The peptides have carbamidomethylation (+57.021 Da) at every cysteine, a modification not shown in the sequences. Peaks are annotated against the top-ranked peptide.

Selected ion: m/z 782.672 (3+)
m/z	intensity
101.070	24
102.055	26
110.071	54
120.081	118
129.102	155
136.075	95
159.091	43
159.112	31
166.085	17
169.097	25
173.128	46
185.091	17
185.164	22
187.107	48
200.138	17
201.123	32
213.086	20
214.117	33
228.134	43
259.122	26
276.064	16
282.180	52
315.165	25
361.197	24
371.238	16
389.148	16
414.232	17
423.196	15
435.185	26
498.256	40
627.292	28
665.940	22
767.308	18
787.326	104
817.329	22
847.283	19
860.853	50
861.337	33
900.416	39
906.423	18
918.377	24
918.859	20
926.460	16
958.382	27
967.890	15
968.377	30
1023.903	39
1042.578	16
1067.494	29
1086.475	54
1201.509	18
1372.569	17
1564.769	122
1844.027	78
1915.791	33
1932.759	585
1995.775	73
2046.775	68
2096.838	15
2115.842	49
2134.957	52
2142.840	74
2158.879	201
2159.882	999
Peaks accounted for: {"361.197": "y2", "498.256": "y3", "627.292": "y4", "787.326": "y5", "900.416": "y6", "1086.475": "y7", "1201.509": "y8", "1372.569": "y10", "817.329": "y12++", "860.853": "y13++", "918.377": "y14++", "1932.759": "y15", "2046.775": "y16", "1023.903": "y16++", "2159.882": "y17", "187.107": "b2", "414.232": "b4", "958.382": "y15-NH3++", "2142.840": "y17-NH3", "169.097": "b2-H2O", "282.180": "b3-H2O", "159.112": "a2", "173.128": "internal SI-CO", "185.091": "internal PD-CO", "200.138": "internal IN-CO", "201.123": "internal SI", "213.086": "internal PD", "228.134": "internal IN", "315.165": "internal SIN", "102.055": "immonium E", "110.071": "immonium H", "159.091": "immonium W"}
Candidate sequences: {"VSINPDSTCGNDWICEHRW": "99%"}
Share of listed intensity explained: 65%
Taxon: Mus musculus
Neutral mass: 2344.994 Da
Order not fixed by the main ion series: V1-S2, T8-C9, G10-N11, R18-W19

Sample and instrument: Species of origin: Mus musculus. The sample: extract: 80% acetonitrile supernatant, HLB solid phase extraction, reduced and alkylated peptides. The spectra come from peptides that were not subjected to protease digestion. Source instrument: Q Exactive.